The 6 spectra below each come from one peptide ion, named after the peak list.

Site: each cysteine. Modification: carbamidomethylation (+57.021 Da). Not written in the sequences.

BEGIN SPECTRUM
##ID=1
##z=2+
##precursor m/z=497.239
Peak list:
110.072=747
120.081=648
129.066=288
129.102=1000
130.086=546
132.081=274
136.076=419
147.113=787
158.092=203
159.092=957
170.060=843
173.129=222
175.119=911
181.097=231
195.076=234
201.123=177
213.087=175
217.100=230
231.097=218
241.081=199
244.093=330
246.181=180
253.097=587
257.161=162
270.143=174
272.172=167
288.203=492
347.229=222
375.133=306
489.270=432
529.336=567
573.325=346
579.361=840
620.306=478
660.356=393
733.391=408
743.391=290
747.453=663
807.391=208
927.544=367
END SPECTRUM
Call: WM(ox)SPESLK (0.99)
Matched peaks: 129.102 (y1-18), 130.086 (y1-17), 147.113 (y1), 159.092 (imm(W)), 347.229 (y3), 573.325 (y5), 660.356 (y6), 743.391 (y7-64), 807.391 (y7)

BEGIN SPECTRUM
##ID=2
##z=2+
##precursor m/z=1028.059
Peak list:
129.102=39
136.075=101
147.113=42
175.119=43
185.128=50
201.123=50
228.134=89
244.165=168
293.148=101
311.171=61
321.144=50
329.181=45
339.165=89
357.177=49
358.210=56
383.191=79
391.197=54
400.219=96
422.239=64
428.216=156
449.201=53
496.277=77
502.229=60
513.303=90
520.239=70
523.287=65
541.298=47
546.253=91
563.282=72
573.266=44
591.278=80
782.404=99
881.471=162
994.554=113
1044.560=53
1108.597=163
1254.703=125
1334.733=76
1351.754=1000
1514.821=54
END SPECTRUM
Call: IAEGGLYPPLNTSTAVLNPK (0.90)
Matched peaks: 129.102 (y1-18), 136.075 (imm(Y)), 147.113 (y1), 185.128 (b2), 228.134 (internal LN), 244.165 (y2), 311.171 (internal LNT-18), 329.181 (internal LNT), 357.177 (internal EGGL), 358.210 (y3), 391.197 (internal GGLY), 400.219 (a5), 422.239 (internal PPLN), 428.216 (b5), 513.303 (a6), 523.287 (b6-18), 541.298 (b6), 1044.560 (y10), 1254.703 (y12), 1334.733 (y13-17), 1351.754 (y13), 1514.821 (y14)

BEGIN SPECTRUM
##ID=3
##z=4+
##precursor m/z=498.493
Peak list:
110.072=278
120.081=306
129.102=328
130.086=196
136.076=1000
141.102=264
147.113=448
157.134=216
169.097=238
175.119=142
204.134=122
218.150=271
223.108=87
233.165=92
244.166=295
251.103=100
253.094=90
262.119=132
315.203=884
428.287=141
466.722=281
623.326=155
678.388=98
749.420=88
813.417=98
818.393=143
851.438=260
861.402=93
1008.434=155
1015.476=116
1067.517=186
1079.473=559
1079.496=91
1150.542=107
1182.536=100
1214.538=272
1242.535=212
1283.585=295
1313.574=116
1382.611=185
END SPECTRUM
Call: APFHDLHNM(ox)YASYLPAK (0.99)
Matched peaks: 110.072 (imm(H)), 120.081 (imm(F)), 129.102 (y1-18), 130.086 (y1-17), 136.076 (imm(Y)), 141.102 (a2), 147.113 (y1), 169.097 (b2), 218.150 (y2), 223.108 (internal SY-28), 251.103 (internal SY), 253.094 (internal HD), 315.203 (y3), 428.287 (y4), 466.722 (b8^2), 678.388 (y6), 749.420 (y7), 818.393 (b7), 1015.476 (b9-64), 1079.473 (b9), 1214.538 (a10), 1242.535 (b10), 1313.574 (b11)

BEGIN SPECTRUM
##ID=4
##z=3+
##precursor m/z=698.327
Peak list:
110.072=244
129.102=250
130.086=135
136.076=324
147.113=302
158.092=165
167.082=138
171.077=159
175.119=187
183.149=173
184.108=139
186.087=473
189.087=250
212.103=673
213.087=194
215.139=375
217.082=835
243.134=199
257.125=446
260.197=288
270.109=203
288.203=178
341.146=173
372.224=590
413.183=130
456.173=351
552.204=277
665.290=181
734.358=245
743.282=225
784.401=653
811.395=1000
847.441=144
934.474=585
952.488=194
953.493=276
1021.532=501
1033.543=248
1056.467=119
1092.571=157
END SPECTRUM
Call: TDIPDGADSEAPLPSHDDIK (0.90)
Matched peaks: 110.072 (imm(H)), 129.102 (y1-18), 130.086 (y1-17), 147.113 (y1), 189.087 (a2), 217.082 (b2), 260.197 (y2), 270.109 (internal PDG), 341.146 (internal PDGA), 456.173 (internal PDGAD), 552.204 (internal PSHDD), 665.290 (internal PSHDDI), 811.395 (y7), 1021.532 (y9), 1092.571 (y10)

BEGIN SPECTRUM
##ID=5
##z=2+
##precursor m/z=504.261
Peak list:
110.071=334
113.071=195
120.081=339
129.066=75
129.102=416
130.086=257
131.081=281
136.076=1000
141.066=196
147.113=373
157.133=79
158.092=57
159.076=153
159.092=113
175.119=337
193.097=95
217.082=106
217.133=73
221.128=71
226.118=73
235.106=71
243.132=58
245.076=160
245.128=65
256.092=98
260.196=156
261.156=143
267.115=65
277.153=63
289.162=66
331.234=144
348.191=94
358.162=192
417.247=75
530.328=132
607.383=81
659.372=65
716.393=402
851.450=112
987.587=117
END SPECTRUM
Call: AGYGELIER (0.99)
Matched peaks: 129.066 (b2), 136.076 (imm(Y)), 158.092 (y1-17), 175.119 (y1), 417.247 (y3), 530.328 (y4), 659.372 (y5), 716.393 (y6)

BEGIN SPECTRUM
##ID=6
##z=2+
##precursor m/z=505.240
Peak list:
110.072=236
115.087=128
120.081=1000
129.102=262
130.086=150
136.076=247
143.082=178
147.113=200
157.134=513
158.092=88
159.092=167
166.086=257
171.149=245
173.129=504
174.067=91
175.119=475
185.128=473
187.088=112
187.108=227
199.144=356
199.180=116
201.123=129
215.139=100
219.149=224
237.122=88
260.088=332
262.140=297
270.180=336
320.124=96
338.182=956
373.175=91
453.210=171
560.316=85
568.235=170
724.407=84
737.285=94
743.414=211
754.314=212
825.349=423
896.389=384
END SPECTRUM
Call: IAAWDDYR (0.99)
Matched peaks: 115.087 (internal AA-28), 136.076 (imm(Y)), 143.082 (internal AA), 157.134 (a2), 158.092 (y1-17), 159.092 (imm(W)), 175.119 (y1), 185.128 (b2), 338.182 (y2), 453.210 (y3), 568.235 (y4), 737.285 (y5-17), 754.314 (y5), 825.349 (y6), 896.389 (y7)

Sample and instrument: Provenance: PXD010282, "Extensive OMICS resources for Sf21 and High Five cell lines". Species in the dataset: Spodoptera frugiperda and Trichoplusia ni. Proteogenomic resource study building genome assemblies and gene predictions for the insect cell lines Sf21 (Spodoptera frugiperda) and High Five (Trichoplusia ni). Deep proteomes of each cell line were acquired to validate predicted genes; there is no experimental treatment. Proteolytic enzyme: trypsin. The software merged each recognised isotope cluster into one peak at charge 1.